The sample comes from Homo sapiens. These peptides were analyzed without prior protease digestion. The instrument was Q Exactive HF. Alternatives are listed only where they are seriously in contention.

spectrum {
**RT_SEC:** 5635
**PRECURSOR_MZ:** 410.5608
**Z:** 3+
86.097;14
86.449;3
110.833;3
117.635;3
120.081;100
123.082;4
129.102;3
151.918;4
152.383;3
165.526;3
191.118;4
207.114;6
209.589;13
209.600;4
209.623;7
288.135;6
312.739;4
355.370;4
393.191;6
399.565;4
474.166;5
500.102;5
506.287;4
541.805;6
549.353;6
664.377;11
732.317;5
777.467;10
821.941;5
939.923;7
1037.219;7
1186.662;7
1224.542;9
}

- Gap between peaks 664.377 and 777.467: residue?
  Gap 113.090: leucine or isoleucine (L/I), residue mass 113.084.

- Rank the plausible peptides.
  FASFIDKVRF
ID confidence: almost certain

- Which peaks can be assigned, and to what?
  y_4+ at 549.353, y_5+ at 664.377, y_6+ at 777.467, y_8++ at 506.287, y_9++ at 541.805, b_3-H2O+ at 288.135, a_2+ at 191.118, imm L/I at 86.097, imm F at 120.081

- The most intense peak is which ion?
  The signal at m/z 120.081 corresponds to imm F, namely the immonium ion of phenylalanine.

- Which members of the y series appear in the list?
  y4, y5, y6, y8 and y9.